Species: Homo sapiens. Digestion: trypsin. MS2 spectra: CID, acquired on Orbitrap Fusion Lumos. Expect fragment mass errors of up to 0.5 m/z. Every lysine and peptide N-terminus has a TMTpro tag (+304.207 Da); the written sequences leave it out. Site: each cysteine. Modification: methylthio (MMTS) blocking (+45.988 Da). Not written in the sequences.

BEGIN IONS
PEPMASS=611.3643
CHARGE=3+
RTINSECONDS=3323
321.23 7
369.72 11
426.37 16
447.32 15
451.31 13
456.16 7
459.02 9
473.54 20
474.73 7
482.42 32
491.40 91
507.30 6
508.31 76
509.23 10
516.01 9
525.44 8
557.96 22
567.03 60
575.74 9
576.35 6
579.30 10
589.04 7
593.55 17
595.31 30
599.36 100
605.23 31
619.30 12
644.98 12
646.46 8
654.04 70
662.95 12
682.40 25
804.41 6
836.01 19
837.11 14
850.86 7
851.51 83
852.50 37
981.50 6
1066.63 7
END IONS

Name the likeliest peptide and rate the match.
AAPPPLPTTSSGK
Assignment confidence: secure, 99%

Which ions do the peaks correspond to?
491.40 -> y7++, 851.51 -> b6, 508.31 -> y2, 654.04 -> b11-H2O++, 567.03 -> b9-H2O++, 852.50 -> b6 isotope, 482.42 -> y7-H2O++, 605.23 -> prec-H2O+++, 595.31 -> y3, 682.40 -> y4, 426.37 -> b6++, 447.32 -> b2, 451.31 -> y1, 644.98 -> y10++, 619.30 -> b10++, 662.95 -> b11++, 369.72 -> b5++, 509.23 -> y2 isotope, 575.74 -> b9++, 525.44 -> b8++, 321.23 -> b4++, 981.50 -> y7